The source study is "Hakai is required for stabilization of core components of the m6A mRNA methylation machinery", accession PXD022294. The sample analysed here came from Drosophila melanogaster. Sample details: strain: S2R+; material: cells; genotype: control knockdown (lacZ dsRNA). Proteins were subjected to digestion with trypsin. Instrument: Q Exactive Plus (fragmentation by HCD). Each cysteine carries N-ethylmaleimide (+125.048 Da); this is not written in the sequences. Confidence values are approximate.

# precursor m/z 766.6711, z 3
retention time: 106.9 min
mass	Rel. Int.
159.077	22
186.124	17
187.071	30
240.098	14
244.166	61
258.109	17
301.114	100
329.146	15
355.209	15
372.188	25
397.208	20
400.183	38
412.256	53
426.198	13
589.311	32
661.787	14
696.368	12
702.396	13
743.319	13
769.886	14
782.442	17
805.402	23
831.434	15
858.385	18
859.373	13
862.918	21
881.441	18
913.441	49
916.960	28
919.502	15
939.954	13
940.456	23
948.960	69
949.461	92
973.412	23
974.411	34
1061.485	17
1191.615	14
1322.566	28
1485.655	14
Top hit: QEAIEQNYGGM[+15.9949]DDEISFHAK
How sure: highly likely
Molecular formula: C97H144N26O37S
Calculated monoisotopic mass: 2296.9906 Da
Matched intensity: 18%
Cleavages seen: 9 of 19
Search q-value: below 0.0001
Protein match: Ubiquitin carboxyl-terminal hydrolase 7 (Usp7, Q9VYQ8)
Position in protein: 517-536
Species: Drosophila melanogaster
Measured neutral mass: 2296.991 Da
Peak assignments: {"240.10": "b2-H2O+", "258.11": "b2+", "329.15": "b3+", "355.21": "y3+", "589.31": "y5+", "661.79": "y12++", "702.40": "y6+", "743.32": "y13++", "831.43": "y7+", "1061.49": "y9+", "1322.57": "y12+"}
Further peaks fit a co-eluting peptide: DANVATDAM[+15.9949]SLNSAHGALEPAPK (3+), giving b2+ 187.07, y2+ 244.17, b3+ 301.11, b4+ 400.18, y4+ 412.26, y8+ 782.44, y9+ 919.50, y12+ 1191.62